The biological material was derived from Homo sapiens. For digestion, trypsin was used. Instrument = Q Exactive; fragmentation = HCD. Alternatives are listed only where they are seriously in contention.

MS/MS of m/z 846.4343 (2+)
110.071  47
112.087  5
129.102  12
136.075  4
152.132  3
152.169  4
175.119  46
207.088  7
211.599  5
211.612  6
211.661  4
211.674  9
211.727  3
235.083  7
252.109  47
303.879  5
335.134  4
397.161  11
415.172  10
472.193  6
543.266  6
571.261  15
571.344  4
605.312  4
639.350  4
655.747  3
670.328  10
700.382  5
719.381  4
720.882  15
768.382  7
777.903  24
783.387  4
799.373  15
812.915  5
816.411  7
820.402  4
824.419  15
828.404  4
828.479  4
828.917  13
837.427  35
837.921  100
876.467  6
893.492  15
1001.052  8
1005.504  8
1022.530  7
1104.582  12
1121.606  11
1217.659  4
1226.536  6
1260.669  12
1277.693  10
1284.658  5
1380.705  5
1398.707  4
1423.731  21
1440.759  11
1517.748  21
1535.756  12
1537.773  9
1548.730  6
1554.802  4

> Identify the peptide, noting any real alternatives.
HNYGVVESFTVQRR 0.99

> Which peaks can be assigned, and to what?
{"110.071": "immonium H", "112.087": "immonium R-NH3", "136.075": "immonium Y", "175.119": "y1", "235.083": "b2-NH3", "252.109": "b2", "335.134": "int NYG", "397.161": "b3-H2O", "415.172": "b3", "472.193": "b4", "543.266": "a5", "571.261": "b5", "639.350": "y11^2", "670.328": "b6", "720.882": "y12^2", "777.903": "y13^2", "799.373": "b7", "837.427": "parent-H2O^2", "837.921": "parent-NH3^2", "876.467": "y7-NH3", "893.492": "y7", "1005.504": "y8-NH3", "1022.530": "y8", "1104.582": "y9-NH3", "1121.606": "y9", "1260.669": "y11-NH3", "1277.693": "y11", "1423.731": "y12-NH3", "1440.759": "y12", "1517.748": "b13", "1537.773": "y13-NH3", "1554.802": "y13"}

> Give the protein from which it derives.
HLA class II histocompatibility antigen, DRB1 beta chain (HLA-DRB1, P01911), residues 110 to 123.

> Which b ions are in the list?
b2, b3, b4, b5, b6, b7 and b13.

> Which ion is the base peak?
That's parent-NH3^2 at m/z 837.921, in other words the whole peptide after loss of ammonia.

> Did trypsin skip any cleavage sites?
1 missed: after R13.